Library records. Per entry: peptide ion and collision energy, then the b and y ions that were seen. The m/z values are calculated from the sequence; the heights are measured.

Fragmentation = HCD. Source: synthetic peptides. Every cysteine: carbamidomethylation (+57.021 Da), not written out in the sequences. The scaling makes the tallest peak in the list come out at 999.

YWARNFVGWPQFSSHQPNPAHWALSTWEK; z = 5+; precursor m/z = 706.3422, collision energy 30
147.113 220 y1
276.155 39 y2
346.169 29 b5(2+)
350.150 107 b2
419.703 91 b6(2+)
462.235 51 y3
563.282 50 y4
577.288 172 b4
579.291 201 y9(2+)
590.788 73 b9(2+)
601.297 48 y15(3+)
630.308 45 y16(3+)
650.314 136 y5
659.318 49 y17(3+)
663.336 181 y11(2+)
691.331 67 b5
703.344 41 b11(2+)
708.341 135 y18(3+)
720.357 49 y12(2+)
751.027 52 y19(3+)
763.398 98 y6
768.883 269 y13(2+)
783.378 999 y20(3+)
834.436 207 y7
838.399 241 b6
864.412 112 y22(3+)
901.442 44 y15(2+)
937.468 133 b7
944.958 47 y16(2+)
988.474 57 y17(2+)
994.489 390 b8
1020.515 168 y8
1062.008 119 y18(2+)
1157.574 72 y9
1174.564 99 y20(2+)
1180.569 145 b9
1536.759 40 y13

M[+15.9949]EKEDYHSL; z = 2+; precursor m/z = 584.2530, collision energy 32
110.071 999 imm(H)
132.102 87 y1
219.134 490 y2
277.085 243 b2
356.193 384 y3
405.180 67 b3
446.214 172 y7(2+)
475.190 703 b7(2+)
510.735 61 y8(2+)
518.706 604 b8(2+)
519.256 199 y4
534.223 101 b4
634.283 145 y5
649.250 632 b5
763.326 420 y6
812.313 688 b6
891.421 420 y7
949.372 155 b7
1020.463 104 y8

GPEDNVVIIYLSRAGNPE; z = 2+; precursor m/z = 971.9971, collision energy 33
155.081 184 b2
245.113 690 y2
284.124 229 b3
359.156 45 y3
399.151 356 b4
416.178 9 y4
487.215 17 y5
513.194 160 b5
612.262 309 b6
643.316 122 y6
711.331 131 b7
730.348 299 y7
824.415 95 b8
843.432 298 y8
849.944 6 b16(2+)
937.499 35 b9
1006.495 780 y9
1100.562 13 b10
1119.579 799 y10
1232.663 993 y11
1331.732 999 y12
1430.800 156 y13
1456.779 35 b13
1527.817 19 b14
1544.843 89 y14
1584.838 20 b15
1659.870 69 y15
1698.881 102 b16
1788.913 22 y16

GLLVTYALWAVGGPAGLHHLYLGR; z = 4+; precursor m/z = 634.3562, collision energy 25
171.113 102 b2
284.197 205 b3
383.265 63 b4
411.900 21 y11(3+)
449.914 39 y13(3+)
482.937 90 y14(3+)
484.313 22 b5
506.616 14 y15(3+)
568.642 91 y16(3+)
606.337 42 y17(3+)
617.346 134 y11(2+)
630.016 15 y18(3+)
645.857 260 y12(2+)
674.368 999 y13(2+)
684.371 75 y19(3+)
718.053 182 y20(3+)
723.902 457 y14(2+)
751.076 108 y21(3+)
758.431 16 y6
759.420 474 y15(2+)
788.771 81 y22(3+)
831.497 46 b8
852.460 377 y16(2+)
909.002 113 y17(2+)
944.521 87 y18(2+)
1017.577 23 b9
1026.052 23 y19(2+)
1076.576 32 y20(2+)
1088.614 48 b10

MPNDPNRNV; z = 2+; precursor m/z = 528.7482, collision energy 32
229.101 58 b2
300.167 25 y5(2+)
343.143 59 b3
388.230 21 y3
458.170 117 b4
463.228 669 y8(2+)
502.273 27 y4
599.326 999 y5
714.353 216 y6
828.396 459 y7
925.449 404 y8

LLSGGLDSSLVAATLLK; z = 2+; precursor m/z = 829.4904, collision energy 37
147.113 391 y1
227.175 999 b2
260.197 447 y2
314.207 191 b3
373.281 322 y3
428.250 140 b5
474.329 667 y4
545.366 511 y5
616.403 807 y6
715.471 519 y7
828.555 164 y8
915.587 322 y9
1002.619 530 y10
1117.646 660 y11
1431.805 311 y15